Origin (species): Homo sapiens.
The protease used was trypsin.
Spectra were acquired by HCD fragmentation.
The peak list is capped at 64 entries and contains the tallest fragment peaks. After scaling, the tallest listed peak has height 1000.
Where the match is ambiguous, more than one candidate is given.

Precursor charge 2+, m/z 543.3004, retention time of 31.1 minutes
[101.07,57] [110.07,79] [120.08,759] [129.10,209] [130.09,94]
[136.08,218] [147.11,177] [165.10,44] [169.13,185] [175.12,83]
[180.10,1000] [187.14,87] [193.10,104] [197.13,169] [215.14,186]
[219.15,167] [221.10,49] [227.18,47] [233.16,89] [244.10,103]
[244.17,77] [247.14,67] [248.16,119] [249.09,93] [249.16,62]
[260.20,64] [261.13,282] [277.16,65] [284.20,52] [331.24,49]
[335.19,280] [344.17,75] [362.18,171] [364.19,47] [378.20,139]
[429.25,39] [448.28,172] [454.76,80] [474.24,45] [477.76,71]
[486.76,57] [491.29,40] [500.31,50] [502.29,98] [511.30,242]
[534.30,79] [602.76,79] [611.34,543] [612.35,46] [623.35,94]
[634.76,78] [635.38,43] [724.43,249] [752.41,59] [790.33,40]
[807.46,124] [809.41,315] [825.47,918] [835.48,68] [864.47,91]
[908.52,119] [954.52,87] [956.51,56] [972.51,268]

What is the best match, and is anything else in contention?
LM(+15.99)TIYLSTK
Posterior probability: 0.99

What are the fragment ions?
147.11 -> y1, 248.16 -> y2, 335.19 -> y3, 448.28 -> y4, 611.34 -> y5, 724.43 -> y6, 825.47 -> y7, 972.51 -> y8, 486.76 -> y8^2, 261.13 -> b2, 362.18 -> b3, 129.10 -> y1-H2O, 130.09 -> y1-NH3, 807.46 -> y7-H2O, 908.52 -> y8-CH4SO, 454.76 -> y8-CH4SO^2, 477.76 -> y8-H2O^2, 197.13 -> b2-CH4SO, 344.17 -> b3-H2O, 511.30 -> precursor-CH4SO^2, 534.30 -> precursor-H2O^2, 364.19 -> int YLS, 378.20 -> int TIY, 136.08 -> Imm-Y

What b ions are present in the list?
b2 and b3.

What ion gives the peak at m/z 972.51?
m/z 972.51, ion y8, the last 8 residues (MTIYLSTK), charge 1+.

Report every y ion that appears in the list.
y1, y2, y3, y4, y5, y6, y7 and y8.